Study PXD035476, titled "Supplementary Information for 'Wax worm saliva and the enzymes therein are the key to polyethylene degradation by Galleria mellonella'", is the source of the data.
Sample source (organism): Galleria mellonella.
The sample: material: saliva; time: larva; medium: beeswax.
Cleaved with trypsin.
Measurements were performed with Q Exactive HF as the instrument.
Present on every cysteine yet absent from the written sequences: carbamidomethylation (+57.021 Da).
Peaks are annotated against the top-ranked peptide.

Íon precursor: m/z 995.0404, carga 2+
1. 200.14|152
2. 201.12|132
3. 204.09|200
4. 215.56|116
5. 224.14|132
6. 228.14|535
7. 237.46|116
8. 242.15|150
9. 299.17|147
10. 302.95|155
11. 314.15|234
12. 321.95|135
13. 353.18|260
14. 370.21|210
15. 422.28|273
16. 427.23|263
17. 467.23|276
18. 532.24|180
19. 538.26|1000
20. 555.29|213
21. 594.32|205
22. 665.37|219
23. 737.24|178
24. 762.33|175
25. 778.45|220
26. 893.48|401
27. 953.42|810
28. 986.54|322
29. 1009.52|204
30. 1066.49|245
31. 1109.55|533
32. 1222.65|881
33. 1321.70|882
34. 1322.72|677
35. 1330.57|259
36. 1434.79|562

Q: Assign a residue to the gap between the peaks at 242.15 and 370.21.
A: The spacing comes out at 128.06. That corresponds to glutamine (Q), residue mass 128.06.

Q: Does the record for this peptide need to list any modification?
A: Reportable modification: yes; deamidation on N10.

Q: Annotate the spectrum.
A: 224.14 b2-H2O | 242.15 b2 | 299.17 int. NAI | 314.15 int. QNA | 353.18 b3-NH3 | 370.21 b3 | 422.28 y3 | 427.23 int. LQNA | 467.23 b4-NH3 | 538.26 b5-NH3 | 555.29 b5 | 594.32 y5 | 665.37 y6 | 778.45 y7 | 893.48 y8 | 986.54 precursor-NH3++ | 1109.55 y10 | 1222.65 y11 | 1321.70 y12 | 1434.79 y13

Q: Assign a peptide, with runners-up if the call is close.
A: QLQNAIVLTN[+0.9840]DLAGDKFK
Chance of being right: 0.99

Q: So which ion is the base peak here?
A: m/z 538.26 is identified as b5-NH3, representing the first 5 residues (QLQNA), charge 1+ after loss of ammonia.

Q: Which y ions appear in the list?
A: y3, y5, y6, y7, y8, y10, y11, y12 and y13.